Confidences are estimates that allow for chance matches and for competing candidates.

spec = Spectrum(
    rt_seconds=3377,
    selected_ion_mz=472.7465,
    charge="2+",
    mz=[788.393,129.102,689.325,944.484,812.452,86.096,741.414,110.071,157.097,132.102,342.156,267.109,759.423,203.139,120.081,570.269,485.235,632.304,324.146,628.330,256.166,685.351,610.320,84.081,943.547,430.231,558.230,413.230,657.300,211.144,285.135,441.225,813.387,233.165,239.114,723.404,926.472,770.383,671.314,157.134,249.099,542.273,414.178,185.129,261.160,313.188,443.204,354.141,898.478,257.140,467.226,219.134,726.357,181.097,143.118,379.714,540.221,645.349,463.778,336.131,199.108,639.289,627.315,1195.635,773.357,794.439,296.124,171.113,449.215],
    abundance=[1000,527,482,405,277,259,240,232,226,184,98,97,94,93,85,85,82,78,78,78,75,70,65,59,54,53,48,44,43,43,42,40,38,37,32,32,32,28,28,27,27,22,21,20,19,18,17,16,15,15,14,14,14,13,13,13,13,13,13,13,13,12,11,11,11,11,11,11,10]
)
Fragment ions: [(132.102, "y1"), (219.134, "y2"), (485.235, "y4"), (632.304, "y5"), (689.325, "y6"), (788.393, "y7"), (157.097, "b2"), (256.166, "b3"), (313.188, "b4"), (726.357, "b7"), (813.387, "b8"), (467.226, "y4-H2O"), (671.314, "y6-H2O"), (770.383, "y7-H2O"), (129.102, "a2"), (944.484, "prec"), (239.114, "internal HE-CO"), (249.099, "internal HE-H2O"), (257.140, "internal FH-CO"), (267.109, "internal HE"), (285.135, "internal FH"), (336.131, "internal HES-H2O"), (342.156, "internal GFH"), (354.141, "internal HES"), (414.178, "internal FHE"), (441.225, "internal VGFH"), (86.096, "immonium L/I"), (110.071, "immonium H"), (120.081, "immonium F")]
Putative peptide: GVVGFHESL
Confidence in the match: secure
Mass error: +2.2 ppm
Matched intensity: 70%
Backbone bonds with an ion: 6 of 8
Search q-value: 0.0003
Protein's organism: Homo sapiens
Order taken from the database: G1-V2, H6-E7

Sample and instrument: Source organism: Homo sapiens. Sample conditions: run type: fraction series; strain: SK-N-MC expressing HLA-A*02:01; material: cells; health: Ewing sarcoma; treatment: untreated; extract: HLA class I peptides (bb7.2 immunoprecipitation); fraction: 10. The spectra come from peptides that were not subjected to protease digestion. Spectrometer: Orbitrap Fusion.